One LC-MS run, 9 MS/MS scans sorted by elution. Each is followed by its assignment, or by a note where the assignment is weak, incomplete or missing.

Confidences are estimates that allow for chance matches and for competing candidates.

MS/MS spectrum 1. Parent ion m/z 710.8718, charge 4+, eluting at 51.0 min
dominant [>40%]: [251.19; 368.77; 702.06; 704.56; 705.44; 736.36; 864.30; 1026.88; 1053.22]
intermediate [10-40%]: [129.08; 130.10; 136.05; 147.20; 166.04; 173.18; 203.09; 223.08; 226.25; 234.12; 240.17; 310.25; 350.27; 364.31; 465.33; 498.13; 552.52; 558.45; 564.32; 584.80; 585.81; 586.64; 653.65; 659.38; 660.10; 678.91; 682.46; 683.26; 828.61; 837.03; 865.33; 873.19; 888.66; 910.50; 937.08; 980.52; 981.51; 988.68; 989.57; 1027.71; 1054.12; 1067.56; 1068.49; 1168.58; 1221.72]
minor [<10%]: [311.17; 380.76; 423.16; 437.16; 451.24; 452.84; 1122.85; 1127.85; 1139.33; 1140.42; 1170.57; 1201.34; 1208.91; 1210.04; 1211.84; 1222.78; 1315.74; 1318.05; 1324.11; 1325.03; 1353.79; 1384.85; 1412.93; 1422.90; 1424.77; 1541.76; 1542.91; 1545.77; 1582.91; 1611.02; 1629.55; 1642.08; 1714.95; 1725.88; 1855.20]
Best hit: LHVDVPKDVTRPTITTSDEPDTLYK, probability 99%
Calculated monoisotopic mass: 2839.4604 Da; Mass error: -0.8 ppm
Explained peaks: 147.20 -> y1+, 310.25 -> y2+, 423.16 -> y3+, 736.36 -> y6+, 368.77 -> y6++, 980.52 -> y8+, 1067.56 -> y9+, 1168.58 -> y10+, 584.80 -> y10++, 1026.88 -> y18++, 1139.33 -> y20++, 864.30 -> y23+++, 251.19 -> b2+, 350.27 -> b3+, 465.33 -> b4+, 564.32 -> b5+, 452.84 -> b8++, 837.03 -> b15++, 558.45 -> b15+++, 988.68 -> b18++, 659.38 -> b18+++, 1053.22 -> b19++, 1210.04 -> b22++, 129.08 -> y1-H2O+, 234.12 -> b2-NH3+, 678.91 -> b12++ or y18-H2O+++, 136.05 -> immonium Y, 1068.49 -> y9+ iso1

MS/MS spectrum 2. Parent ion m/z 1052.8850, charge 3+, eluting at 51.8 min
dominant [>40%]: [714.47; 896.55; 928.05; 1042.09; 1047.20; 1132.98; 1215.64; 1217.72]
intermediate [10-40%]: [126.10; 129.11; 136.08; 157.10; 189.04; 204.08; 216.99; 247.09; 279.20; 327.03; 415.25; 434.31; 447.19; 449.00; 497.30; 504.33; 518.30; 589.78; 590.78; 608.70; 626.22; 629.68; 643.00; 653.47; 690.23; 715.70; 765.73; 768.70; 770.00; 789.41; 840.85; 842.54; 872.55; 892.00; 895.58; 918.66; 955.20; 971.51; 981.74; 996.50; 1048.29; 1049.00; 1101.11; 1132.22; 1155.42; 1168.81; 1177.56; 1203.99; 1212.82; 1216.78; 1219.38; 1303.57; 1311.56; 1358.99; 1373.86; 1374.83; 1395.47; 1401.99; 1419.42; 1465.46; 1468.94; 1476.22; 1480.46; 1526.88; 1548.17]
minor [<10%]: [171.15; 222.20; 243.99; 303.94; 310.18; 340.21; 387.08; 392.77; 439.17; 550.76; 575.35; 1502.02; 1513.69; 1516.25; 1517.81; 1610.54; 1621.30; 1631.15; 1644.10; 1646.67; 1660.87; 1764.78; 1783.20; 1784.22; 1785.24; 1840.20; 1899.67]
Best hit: LRQLQQQPSGYVQQQASPYLQPVAGSQR at M+1, probability 60%
Explained peaks: 447.19 -> y4+, 518.30 -> y5+, 714.47 -> y7+, 842.54 -> y8+, 1215.64 -> y11+, 608.70 -> y11++, 1373.86 -> y13+, 1502.02 -> y14+, 895.58 -> b7+, 1526.88 -> b13+, 1783.20 -> b15+, 892.00 -> b15++, 1101.11 -> b19++, 157.10 -> y1-H2O+, 918.66 -> b16-H2O++, 1212.82 -> b21-H2O++, 1374.83 -> b25-H2O++, 136.08 -> immonium Y, 1216.78 -> y11+ iso1, 1784.22 -> b15+ iso1

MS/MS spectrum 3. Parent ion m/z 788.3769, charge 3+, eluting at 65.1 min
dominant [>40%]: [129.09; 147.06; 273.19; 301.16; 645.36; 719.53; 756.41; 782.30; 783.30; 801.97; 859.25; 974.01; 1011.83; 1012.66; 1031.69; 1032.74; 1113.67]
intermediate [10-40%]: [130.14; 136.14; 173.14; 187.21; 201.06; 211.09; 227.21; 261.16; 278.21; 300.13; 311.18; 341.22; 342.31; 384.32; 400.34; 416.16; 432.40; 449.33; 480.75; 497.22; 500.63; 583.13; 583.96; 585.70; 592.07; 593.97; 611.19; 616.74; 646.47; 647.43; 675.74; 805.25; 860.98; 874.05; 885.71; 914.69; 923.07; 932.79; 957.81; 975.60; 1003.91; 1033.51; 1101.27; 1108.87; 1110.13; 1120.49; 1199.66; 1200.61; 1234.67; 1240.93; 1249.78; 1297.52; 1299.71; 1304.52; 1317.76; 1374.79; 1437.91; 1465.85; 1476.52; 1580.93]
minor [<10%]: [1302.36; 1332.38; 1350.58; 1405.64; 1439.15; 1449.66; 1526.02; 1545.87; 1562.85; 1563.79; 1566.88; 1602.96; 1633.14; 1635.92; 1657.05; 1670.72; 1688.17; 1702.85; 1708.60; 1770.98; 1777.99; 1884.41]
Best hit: HYDLLSALSQSSYHDPVMGNK at M+1, probability 99%
Calculated monoisotopic mass: 2361.1059 Da
Explained peaks: 147.06 -> y1+, 261.16 -> y2+, 449.33 -> y4+, 645.36 -> y6+, 1234.67 -> y11+, 1449.66 -> y13+, 1562.85 -> y14+, 860.98 -> y16++, 974.01 -> y18++, 1031.69 -> y19++, 301.16 -> b2+, 416.16 -> b3+, 500.63 -> b9++, 1465.85 -> b13+, 1602.96 -> b14+, 801.97 -> b14++, 859.25 -> b15++, 957.81 -> b17++, 1108.87 -> b20++, 129.09 -> y1-H2O+, 300.13 -> y3-H2O+, 1702.85 -> y16-H2O+, 273.19 -> a2+, 136.14 -> immonium Y, 1563.79 -> y14+ iso1

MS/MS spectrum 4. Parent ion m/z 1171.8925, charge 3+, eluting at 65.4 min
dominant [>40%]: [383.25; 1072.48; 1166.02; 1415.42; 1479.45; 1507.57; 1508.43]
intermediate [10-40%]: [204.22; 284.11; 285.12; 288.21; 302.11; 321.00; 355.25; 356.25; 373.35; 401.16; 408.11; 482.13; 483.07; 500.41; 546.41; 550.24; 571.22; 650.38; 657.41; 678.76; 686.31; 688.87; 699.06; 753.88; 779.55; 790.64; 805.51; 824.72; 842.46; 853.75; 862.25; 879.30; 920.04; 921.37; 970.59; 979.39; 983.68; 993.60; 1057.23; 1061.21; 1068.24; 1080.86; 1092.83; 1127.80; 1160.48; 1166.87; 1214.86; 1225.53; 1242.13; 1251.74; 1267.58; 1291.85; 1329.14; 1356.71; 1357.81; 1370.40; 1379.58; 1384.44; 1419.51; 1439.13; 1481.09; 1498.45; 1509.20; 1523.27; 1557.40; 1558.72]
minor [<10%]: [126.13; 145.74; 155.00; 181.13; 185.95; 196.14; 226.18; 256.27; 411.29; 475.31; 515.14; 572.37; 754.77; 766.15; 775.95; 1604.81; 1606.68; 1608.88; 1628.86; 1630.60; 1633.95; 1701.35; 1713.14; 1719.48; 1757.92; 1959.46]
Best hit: EATVVGQ(deam)AEEATVDRAEEATVGQAEEATVGHTEK, probability 15%; alternatively EATVVGQAEEATVDRAEEATVGQ(deam)AEEATVGHTEK, probability 15%
Explained peaks, taking the likeliest candidate: 571.22 -> y5+, 842.46 -> y8+, 650.38 -> y12++, 1356.71 -> y13+, 1057.23 -> y20++, 1214.86 -> y23++, 1379.58 -> y26++, 920.04 -> y26+++, 1479.45 -> y28++, 1507.57 -> y29++, 1557.40 -> y30++, 1606.68 -> y31++, 302.11 -> b3+, 401.16 -> b4+, 500.41 -> b5+, 686.31 -> b7+, 779.55 -> b15++, 1628.86 -> b16+, 1757.92 -> b17+, 1370.40 -> y26-H2O++, 284.11 -> b3-H2O+, 383.25 -> b4-H2O+, 879.30 -> y17++ or b17++, 979.39 -> y19++ or b19++, 1166.02 -> parent-H2O+++, 572.37 -> y5+ iso1, 1357.81 -> y13+ iso1

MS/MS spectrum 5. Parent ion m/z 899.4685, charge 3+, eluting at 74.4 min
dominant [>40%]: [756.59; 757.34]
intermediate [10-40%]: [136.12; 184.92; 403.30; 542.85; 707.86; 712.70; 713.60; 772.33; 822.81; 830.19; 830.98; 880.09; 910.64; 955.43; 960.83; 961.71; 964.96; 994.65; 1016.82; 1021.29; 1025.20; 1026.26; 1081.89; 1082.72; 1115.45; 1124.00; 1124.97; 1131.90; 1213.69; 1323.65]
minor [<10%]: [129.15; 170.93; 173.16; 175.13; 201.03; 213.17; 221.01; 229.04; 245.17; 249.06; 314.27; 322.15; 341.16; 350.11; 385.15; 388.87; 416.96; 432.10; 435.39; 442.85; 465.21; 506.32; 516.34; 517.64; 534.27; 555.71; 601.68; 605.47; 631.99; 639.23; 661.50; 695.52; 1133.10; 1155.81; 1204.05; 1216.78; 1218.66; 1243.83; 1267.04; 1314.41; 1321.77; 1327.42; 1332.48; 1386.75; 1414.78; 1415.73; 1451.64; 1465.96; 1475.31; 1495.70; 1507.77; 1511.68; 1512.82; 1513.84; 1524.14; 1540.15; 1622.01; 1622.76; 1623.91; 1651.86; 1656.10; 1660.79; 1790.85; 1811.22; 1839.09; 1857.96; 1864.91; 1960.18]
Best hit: YGTIVIQYVFPPGVQ(deam)GAEHPNPGVR, probability 40%; alternatively YGTIVIQ(deam)YVFPPGVQGAEHPNPGVR, probability 30%; alternatively YGTIVIQYVFPPGVQGAEHPN(deam)PGVR, probability 5%
Explained peaks, taking the likeliest candidate: 175.13 -> y1+, 639.23 -> y6+, 388.87 -> y7++, 517.64 -> y10++, 756.59 -> y15++, 830.19 -> y16++, 880.09 -> y17++, 961.71 -> y18++, 1025.20 -> y19++, 1081.89 -> y20++, 1131.90 -> y21++, 1267.04 -> y24++, 221.01 -> b2+, 322.15 -> b3+, 435.39 -> b4+, 534.27 -> b5+, 314.27 -> y3-NH3+, 1495.70 -> y15-NH3+, 516.34 -> b5-H2O+, 506.32 -> a5+, 136.12 -> immonium Y

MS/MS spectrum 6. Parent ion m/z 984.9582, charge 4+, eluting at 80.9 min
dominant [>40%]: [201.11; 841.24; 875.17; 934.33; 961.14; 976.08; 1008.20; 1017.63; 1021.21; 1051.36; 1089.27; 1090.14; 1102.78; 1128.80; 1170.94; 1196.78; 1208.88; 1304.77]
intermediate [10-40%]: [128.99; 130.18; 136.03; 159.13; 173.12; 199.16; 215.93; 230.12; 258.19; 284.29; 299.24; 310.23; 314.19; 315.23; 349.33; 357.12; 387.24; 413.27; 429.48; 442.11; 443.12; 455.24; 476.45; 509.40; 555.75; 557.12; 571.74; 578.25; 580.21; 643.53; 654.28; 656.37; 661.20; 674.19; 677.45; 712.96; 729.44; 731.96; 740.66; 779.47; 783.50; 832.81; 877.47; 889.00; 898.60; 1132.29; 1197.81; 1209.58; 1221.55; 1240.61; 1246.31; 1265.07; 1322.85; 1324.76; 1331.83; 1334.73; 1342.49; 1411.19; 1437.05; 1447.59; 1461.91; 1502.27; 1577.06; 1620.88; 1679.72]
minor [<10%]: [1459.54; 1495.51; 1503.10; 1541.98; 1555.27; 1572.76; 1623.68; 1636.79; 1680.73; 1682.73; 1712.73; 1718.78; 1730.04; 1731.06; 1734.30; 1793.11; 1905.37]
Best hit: AELDNELMEGKVQSGMGLILQGYESGSEEEGEIHEK at M+1, probability 20%; alternatively AELDNELMEGKVQSGMGLILQ(deam)GYESGSEEEGEIHEK, probability 10%
Explained peaks, taking the likeliest candidate: 413.27 -> y3+, 841.24 -> y7+, 1459.54 -> y13+, 1679.72 -> y15+, 961.14 -> y17++, 1017.63 -> y18++, 1102.78 -> y20++, 1196.78 -> y22++, 1051.36 -> y29+++, 1089.27 -> y30+++, 1132.29 -> y31+++, 1246.31 -> y34+++, 201.11 -> b2+, 314.19 -> b3+, 1128.80 -> b21++, 258.19 -> y2-H2O+, 1623.68 -> y30-H2O++, 654.28 -> b6-H2O+, 173.12 -> a2+, 136.03 -> immonium Y, 1680.73 -> y15+ iso1

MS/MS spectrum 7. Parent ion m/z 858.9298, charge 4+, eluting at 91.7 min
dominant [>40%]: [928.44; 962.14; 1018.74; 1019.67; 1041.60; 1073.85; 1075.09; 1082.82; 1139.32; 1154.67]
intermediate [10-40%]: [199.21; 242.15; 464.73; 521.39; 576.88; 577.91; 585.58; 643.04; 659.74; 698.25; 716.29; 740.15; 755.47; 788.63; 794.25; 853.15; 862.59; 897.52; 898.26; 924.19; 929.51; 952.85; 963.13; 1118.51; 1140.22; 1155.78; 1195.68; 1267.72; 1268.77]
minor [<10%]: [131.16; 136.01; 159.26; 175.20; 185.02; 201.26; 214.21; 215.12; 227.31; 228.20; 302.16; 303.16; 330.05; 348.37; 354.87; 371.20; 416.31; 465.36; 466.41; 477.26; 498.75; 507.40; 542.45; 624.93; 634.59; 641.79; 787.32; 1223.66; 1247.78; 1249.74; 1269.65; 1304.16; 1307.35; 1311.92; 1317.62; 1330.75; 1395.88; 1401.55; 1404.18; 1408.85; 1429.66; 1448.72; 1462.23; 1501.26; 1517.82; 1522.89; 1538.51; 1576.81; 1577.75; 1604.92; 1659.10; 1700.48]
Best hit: LRDLEDADLLIQLEAFEEAKAEDEEELQR at M+2, probability 99%
Calculated monoisotopic mass: 3429.6787 Da
Explained peaks: 175.20 -> y1+, 303.16 -> y2+, 416.31 -> y3+, 1118.51 -> y9+, 1317.62 -> y11+, 659.74 -> y11++, 788.63 -> y13++, 962.14 -> y16++, 641.79 -> y16+++, 1018.74 -> y17++, 1082.82 -> y18++, 1139.32 -> y19++, 1195.68 -> y20++, 464.73 -> b8++, 1041.60 -> b9+, 521.39 -> b9++, 1154.67 -> b10+, 577.91 -> b10++, 1267.72 -> b11+, 634.59 -> b11++, 1395.88 -> b12+, 698.25 -> b12++, 1429.66 -> y12-NH3+, 853.15 -> y14-H2O++, 1249.74 -> b11-H2O+, 242.15 -> a2+, 897.52 -> y15++ or y23+++, 928.44 -> b8+ or b16++, 1155.78 -> b10+ iso1, 1268.77 -> b11+ iso1

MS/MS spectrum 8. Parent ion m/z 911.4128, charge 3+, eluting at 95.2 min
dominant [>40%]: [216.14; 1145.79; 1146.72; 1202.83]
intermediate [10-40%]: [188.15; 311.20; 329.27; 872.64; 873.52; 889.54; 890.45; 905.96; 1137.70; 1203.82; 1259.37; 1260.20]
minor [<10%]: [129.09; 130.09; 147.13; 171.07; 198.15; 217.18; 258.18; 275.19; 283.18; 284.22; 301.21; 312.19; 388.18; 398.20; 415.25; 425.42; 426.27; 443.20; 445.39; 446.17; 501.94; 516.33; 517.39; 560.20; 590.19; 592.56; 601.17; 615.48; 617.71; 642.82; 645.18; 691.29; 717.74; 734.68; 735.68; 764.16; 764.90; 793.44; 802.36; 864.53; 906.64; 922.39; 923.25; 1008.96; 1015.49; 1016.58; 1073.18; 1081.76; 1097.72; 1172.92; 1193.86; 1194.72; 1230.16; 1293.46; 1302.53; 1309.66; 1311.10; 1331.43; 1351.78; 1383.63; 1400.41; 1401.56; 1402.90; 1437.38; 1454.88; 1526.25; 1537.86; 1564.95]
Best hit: NTLNPYYNESFSFEVPFEQIQK + a calcium ion in place of two protons (+37.947 Da) (site open), probability 90%
Explained peaks: 147.13 -> y1+, 275.19 -> y2+, 388.18 -> y3+, 516.33 -> y4+, 889.54 -> y7+, 445.39 -> y7++, 1351.78 -> y11+, 793.44 -> y13++, 1015.49 -> y16++, 1145.79 -> y18++, 1202.83 -> y19++, 1259.37 -> y20++, 1309.66 -> y21++, 216.14 -> b2+, 329.27 -> b3+, 443.20 -> b4+, 691.29 -> b11++, 922.39 -> b15++, 1172.92 -> b19++, 129.09 -> y1-H2O+, 258.18 -> y2-NH3+, 1193.86 -> y19-H2O++, 198.15 -> b2-H2O+, 311.20 -> b3-H2O+, 426.27 -> b4-NH3+, 188.15 -> a2+, 301.21 -> a3+, 872.64 -> y7-NH3+ or b14++, 890.45 -> y7+ iso1

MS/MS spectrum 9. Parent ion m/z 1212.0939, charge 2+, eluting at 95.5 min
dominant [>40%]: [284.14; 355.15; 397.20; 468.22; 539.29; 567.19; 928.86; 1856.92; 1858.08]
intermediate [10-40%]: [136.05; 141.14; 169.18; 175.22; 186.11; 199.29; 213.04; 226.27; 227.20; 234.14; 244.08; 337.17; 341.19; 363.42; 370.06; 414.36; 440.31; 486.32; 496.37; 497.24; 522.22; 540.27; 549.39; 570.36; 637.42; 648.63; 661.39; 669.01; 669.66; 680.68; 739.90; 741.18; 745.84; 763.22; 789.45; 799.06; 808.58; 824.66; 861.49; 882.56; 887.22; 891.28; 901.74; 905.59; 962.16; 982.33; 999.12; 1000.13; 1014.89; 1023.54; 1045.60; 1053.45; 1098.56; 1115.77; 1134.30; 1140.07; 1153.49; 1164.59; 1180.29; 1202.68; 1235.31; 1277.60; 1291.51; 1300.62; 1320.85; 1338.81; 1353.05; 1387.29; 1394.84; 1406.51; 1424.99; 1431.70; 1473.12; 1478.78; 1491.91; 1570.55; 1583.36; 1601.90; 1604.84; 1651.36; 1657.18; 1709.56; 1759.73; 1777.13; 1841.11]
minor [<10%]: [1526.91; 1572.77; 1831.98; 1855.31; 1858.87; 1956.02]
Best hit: APGELVPTSFFIGDQN(deam)GEATFPK, probability 85%; alternatively APGELVPTSFFIGDQ(deam)NGEATFPK, probability 10%
Calculated monoisotopic mass: 2422.1693 Da; Mass error: +1.6 ppm
Explained peaks, taking the likeliest candidate: 244.08 -> y2+, 1164.59 -> y11+, 1277.60 -> y12+, 1424.99 -> y13+, 1759.73 -> y16+, 1856.92 -> y17+, 928.86 -> y17++, 1956.02 -> y18+, 169.18 -> b2+, 355.15 -> b4+, 468.22 -> b5+, 567.19 -> b6+, 1431.70 -> b14+, 227.20 -> y2-NH3+, 337.17 -> b4-H2O+, 549.39 -> b6-H2O+, 141.14 -> a2+, 440.31 -> a5+, 539.29 -> a6+, 226.27 -> b3+ or y2-H2O+

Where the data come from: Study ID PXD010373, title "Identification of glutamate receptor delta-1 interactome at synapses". The origin of the sample is Mus musculus. The study maps proteins that bind the glutamate receptor delta-1 (GluD1) at developing synapses, to explain how it organises inhibitory synapses. GluD1 was immunoprecipitated from synaptic membrane fractions of postnatal day 15 mouse brains in three independent replicates, each compared with a control pull-down using total rabbit IgG. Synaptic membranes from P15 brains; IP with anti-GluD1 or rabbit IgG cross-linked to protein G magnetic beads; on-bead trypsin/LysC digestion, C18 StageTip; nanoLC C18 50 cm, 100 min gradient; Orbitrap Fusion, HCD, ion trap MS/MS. Conditions of this sample: strain: Swiss; material: brain synaptic membrane fraction; time: postnatal day 15; extract: immunoprecipitation, on-bead tryptic digest. Proteins were proteolysed with trypsin. MS instrument: Orbitrap Fusion Lumos | fragmentation: HCD. Fragment m/z values are accurate only to about 0.5.